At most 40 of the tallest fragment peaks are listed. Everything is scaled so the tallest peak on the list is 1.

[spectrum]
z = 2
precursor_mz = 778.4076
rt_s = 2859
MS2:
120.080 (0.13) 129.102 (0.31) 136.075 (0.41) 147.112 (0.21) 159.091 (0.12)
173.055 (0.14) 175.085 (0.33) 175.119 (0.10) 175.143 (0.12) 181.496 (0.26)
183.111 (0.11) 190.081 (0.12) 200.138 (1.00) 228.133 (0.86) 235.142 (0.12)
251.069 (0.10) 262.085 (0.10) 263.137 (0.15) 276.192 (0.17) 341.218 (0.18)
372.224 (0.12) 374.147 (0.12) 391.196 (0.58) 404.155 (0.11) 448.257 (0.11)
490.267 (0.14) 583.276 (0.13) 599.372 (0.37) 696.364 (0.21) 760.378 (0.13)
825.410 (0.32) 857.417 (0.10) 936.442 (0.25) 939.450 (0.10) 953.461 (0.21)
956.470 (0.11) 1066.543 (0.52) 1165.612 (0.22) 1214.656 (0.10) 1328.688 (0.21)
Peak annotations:
129.102  y1-H2O
136.075  Imm-Y
147.112  y1
200.138  a2
228.133  b2
235.142  int YV-CO
263.137  int YV
341.218  int VLQ
372.224  y4
391.196  b3
490.267  b4
583.276  y6
696.364  y7
825.410  y8
936.442  y9-NH3
953.461  y9
1066.543  y10
1165.612  y11
1328.688  y12
Proposed sequence: NIYVLQELD(-18.01)NPGAK
Est. probability: 90%
Modified residues: dehydration on D9
Formula: C70H110N18O22
Calculated monoisotopic mass: 1554.8042 Da
Precursor mass error: -2.3 ppm
Explained intensity: 67%
Backbone bonds with an ion: 9 of 13
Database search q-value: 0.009

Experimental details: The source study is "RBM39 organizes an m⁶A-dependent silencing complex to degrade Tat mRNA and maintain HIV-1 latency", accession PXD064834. Sample: Homo sapiens. Sample conditions: strain: J-Lat 10.6 (latently HIV-1-infected Jurkat); material: cell lysate; extract: RNA pull-down eluate. Enzyme used for proteolysis: trypsin. Setup: Orbitrap Fusion Lumos, HCD.